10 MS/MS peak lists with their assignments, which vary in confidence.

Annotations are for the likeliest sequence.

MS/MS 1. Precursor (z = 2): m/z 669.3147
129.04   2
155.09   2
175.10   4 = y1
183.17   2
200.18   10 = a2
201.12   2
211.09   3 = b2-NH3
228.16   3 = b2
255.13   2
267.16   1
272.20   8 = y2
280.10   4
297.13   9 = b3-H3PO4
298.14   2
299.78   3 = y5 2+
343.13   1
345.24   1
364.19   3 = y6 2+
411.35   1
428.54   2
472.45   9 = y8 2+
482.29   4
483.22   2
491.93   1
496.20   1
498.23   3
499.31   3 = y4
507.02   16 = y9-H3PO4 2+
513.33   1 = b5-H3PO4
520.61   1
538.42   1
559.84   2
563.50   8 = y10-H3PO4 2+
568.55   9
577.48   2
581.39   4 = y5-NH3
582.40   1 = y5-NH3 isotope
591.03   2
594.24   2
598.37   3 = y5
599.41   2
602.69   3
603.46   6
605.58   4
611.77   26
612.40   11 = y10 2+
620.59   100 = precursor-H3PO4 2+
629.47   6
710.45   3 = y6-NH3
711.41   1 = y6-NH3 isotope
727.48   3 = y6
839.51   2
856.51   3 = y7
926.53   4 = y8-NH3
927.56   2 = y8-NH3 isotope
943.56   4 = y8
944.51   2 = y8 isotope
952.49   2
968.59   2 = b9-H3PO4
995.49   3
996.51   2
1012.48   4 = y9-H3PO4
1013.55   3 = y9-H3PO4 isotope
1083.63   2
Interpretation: NLS(ph)SEEVARPR (confidence 98%)

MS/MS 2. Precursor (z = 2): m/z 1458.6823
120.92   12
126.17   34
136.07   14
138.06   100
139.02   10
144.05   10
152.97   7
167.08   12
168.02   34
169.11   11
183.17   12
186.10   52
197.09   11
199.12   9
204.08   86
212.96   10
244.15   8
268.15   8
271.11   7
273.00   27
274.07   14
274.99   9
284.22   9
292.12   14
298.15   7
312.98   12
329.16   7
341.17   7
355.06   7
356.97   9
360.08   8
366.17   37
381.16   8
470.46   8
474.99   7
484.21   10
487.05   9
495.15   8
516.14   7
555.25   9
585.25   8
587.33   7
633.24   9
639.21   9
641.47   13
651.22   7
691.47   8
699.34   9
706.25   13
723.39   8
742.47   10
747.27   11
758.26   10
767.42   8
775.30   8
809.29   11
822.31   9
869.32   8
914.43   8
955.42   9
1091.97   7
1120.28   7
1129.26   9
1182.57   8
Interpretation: none found

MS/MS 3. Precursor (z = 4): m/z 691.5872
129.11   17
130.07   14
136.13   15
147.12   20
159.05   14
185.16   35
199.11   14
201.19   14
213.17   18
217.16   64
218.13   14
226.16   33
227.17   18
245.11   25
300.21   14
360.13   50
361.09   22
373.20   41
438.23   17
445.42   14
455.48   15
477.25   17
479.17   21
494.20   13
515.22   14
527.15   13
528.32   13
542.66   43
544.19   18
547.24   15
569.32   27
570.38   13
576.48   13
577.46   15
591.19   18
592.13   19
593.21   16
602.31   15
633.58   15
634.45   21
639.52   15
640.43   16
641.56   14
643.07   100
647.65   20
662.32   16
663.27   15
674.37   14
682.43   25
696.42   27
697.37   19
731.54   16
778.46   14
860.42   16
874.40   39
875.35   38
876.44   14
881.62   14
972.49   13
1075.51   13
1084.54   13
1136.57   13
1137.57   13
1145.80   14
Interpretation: unknown

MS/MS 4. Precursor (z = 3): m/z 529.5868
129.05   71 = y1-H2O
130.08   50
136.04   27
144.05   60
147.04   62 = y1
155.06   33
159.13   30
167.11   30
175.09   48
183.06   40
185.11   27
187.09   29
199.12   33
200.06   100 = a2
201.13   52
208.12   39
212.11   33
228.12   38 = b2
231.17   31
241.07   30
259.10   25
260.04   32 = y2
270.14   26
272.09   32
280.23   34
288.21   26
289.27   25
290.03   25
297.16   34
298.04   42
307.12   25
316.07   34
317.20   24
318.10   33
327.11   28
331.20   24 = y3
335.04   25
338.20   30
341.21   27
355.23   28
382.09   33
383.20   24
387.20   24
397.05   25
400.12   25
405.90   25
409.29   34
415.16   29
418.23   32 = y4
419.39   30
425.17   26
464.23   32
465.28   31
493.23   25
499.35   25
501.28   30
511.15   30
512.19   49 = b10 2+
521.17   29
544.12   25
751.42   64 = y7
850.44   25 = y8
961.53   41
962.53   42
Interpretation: NITGSS(ph)PVADFSAIK (confidence 65%); or NITGS(ph)SPVADFSAIK (confidence 20%); or NIT(ph)GSSPVADFSAIK (confidence 10%)

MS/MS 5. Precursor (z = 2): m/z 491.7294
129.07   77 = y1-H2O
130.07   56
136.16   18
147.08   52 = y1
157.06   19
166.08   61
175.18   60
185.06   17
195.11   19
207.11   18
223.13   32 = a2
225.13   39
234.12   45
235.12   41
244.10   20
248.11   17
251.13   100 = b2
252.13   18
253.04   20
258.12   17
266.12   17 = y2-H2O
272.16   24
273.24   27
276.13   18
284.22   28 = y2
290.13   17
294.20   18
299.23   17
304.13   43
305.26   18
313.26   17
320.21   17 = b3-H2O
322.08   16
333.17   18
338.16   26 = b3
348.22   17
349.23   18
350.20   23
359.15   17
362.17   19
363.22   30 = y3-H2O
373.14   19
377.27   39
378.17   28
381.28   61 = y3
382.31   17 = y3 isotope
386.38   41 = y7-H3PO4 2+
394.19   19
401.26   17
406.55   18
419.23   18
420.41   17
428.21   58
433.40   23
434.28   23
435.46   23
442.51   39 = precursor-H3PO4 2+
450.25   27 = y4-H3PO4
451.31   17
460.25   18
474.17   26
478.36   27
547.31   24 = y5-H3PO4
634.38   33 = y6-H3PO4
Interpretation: IHSPS(ph)PHK (confidence 85%); or IHS(ph)PSPHK (confidence 10%)

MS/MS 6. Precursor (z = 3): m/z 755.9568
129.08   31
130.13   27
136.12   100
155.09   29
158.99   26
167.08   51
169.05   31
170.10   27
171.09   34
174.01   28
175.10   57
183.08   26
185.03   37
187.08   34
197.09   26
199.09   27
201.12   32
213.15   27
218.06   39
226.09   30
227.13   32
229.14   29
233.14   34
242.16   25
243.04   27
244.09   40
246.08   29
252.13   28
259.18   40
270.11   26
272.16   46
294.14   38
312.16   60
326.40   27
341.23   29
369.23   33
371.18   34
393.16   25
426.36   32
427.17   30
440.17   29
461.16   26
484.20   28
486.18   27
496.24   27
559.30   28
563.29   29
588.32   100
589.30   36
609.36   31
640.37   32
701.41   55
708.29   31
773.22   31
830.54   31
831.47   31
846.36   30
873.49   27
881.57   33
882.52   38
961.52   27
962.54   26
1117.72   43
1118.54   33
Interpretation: no reliable match

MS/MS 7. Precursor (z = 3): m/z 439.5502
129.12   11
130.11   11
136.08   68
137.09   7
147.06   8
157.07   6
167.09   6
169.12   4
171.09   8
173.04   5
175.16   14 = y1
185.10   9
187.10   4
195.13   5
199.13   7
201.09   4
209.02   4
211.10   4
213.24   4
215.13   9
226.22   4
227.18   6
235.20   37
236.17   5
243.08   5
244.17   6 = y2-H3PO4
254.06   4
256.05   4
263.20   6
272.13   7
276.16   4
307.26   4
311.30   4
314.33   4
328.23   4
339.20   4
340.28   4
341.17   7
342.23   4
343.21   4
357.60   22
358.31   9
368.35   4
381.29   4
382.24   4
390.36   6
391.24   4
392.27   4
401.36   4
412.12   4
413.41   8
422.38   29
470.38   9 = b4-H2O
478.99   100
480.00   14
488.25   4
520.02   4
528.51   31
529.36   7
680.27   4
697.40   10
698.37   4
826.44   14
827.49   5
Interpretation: TRTEVFQIS(ph)R (confidence 35%); or T(ph)RTEVFQISR (confidence 15%); or TRT(ph)EVFQISR (confidence 10%); or ISISMSDNSHPK as its M+1 isotope (confidence 10%); or something unlisted (confidence 30%)

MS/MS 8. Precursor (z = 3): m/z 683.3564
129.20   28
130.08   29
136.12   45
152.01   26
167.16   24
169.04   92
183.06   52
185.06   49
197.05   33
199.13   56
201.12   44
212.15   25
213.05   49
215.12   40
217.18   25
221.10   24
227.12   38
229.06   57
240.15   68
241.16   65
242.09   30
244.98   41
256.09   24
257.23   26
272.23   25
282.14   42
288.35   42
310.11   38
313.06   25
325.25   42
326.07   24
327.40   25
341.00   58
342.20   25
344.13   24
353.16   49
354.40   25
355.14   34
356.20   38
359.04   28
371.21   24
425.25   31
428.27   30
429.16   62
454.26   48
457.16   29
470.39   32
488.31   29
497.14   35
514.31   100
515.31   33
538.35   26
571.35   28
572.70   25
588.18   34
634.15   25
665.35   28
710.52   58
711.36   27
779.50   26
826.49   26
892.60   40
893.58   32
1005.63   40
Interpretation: no peptide assigned

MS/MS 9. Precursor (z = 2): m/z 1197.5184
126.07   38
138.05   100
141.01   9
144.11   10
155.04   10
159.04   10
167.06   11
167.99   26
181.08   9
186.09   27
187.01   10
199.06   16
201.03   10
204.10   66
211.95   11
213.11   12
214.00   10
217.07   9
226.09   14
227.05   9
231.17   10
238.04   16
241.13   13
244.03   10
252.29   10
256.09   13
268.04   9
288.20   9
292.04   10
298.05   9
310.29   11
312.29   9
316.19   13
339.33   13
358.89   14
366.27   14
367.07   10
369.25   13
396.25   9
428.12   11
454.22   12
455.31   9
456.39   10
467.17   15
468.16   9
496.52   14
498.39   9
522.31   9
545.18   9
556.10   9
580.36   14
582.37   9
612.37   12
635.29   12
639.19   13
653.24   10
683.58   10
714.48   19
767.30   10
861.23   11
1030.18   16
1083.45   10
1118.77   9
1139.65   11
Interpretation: none found

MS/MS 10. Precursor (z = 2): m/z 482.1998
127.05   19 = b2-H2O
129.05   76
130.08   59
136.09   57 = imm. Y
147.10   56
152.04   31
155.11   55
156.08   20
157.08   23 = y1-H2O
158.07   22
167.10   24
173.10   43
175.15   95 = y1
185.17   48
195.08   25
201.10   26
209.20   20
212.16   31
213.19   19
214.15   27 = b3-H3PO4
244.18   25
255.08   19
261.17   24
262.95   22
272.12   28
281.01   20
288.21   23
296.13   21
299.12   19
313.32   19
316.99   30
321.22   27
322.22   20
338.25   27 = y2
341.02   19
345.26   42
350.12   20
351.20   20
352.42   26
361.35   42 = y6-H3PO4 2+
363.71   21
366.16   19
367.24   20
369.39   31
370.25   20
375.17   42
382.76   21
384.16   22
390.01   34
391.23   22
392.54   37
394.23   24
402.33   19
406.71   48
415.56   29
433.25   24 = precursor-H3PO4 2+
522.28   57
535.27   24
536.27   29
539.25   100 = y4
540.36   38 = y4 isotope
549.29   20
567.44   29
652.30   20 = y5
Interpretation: SGS(ph)ISNYR (confidence 65%); or S(ph)GSISNYR (confidence 35%)

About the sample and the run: Taxon: Mus musculus. MS instrument: Orbitrap Fusion Lumos. Fragment m/z values are accurate only to about 0.5.